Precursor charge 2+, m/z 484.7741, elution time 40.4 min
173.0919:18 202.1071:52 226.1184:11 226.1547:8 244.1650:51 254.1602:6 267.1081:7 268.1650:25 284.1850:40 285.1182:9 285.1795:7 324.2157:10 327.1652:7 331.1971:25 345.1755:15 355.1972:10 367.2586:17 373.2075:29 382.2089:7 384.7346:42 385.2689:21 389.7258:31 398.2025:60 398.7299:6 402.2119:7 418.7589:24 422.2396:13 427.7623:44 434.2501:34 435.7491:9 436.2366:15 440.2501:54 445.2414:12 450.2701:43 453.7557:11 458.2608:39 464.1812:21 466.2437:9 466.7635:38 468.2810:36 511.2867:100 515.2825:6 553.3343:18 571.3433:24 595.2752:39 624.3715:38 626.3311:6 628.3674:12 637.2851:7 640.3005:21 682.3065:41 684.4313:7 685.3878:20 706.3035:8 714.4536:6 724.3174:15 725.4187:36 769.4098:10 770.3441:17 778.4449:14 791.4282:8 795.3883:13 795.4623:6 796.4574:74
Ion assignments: {"b2+": 173.0919, "b3-H2O+": 226.1184, "y2-H2O+": 267.1081, "y2+": 285.1182, "b4-H2O+": 327.1652, "b4+": 345.1755, "y7-H2O++": 389.7258, "y3+": 398.2025, "y7++": 398.7299, "b5-H2O+": 440.2501, "b5+": 458.2608, "y4+": 511.2867, "b6-H2O+": 553.3343, "b6+": 571.3433, "y5+": 624.3715, "b7+": 684.4313, "y6+": 725.4187, "y7-H2O+": 778.4449, "b8-H2O+": 795.4623, "y7+": 796.4574}
Candidates, best first:
1. ATATLIIEH (high)
Modified residues: none | Molecular formula: C43H73N11O14 | Calculated monoisotopic mass: 967.5338 Da | Error: -0.2 ppm | Cleavages seen: 6 of 8 | Taxon: Homo sapiens | Measured neutral mass: 967.534 Da | Order not fixed by the main ion series: A1-T2, E8-H9

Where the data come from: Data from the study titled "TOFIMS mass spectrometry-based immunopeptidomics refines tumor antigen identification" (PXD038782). Species of origin: Homo sapiens. Experimental condition: extract: HLA ligand immunoaffinity purification; method: Orbitrap Fusion Lumos DDA. Sample preparation did not include digestion with a protease. Fragmented using CID.